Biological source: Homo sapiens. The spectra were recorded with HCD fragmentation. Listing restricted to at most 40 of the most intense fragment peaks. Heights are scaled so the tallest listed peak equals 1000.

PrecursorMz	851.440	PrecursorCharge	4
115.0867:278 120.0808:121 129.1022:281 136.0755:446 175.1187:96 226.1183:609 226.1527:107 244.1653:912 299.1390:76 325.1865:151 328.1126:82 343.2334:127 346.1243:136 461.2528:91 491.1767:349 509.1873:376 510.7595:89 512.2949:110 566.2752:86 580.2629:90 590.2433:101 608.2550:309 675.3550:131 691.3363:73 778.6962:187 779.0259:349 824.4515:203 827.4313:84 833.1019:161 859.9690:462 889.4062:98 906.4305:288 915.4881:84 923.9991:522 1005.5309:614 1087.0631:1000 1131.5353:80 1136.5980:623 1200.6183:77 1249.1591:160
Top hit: ANKFTETNPQVYYQASLRPYGVTVYHSLR
Confidence in the match: 0.90
Runners-up: n/a
Mods: none | Matched intensity: 62% | Source protein: Low-density lipoprotein receptor-related protein 2 (LRP2, P98164) | Protein positions: 627-655 | Taxon: Homo sapiens | Measured neutral mass: 3401.731 Da | Residues whose order the peaks leave open: A1-F4, T5-E6, T7-N8, S16-V24, H26-L28
Assigned peaks: 120.0808 immonium F, 136.0755 immonium Y, 175.1187 y_1, 226.1183 int(PQ), 325.1865 int(PQV), 461.2528 b_4, 512.2949 y_4, 566.2752 b_10^2, 675.3550 y_5, 691.3363 b_6, 824.4515 y_14^2, 833.1019 y_21^3, 859.9690 y_15^2, 889.4062 b_8-17, 906.4305 b_8, 915.4881 y_16-17^2, 923.9991 y_16^2, 1005.5309 y_17^2, 1087.0631 y_18^2, 1131.5353 b_10, 1136.5980 y_19^2, 1200.6183 y_20^2, 1249.1591 y_21^2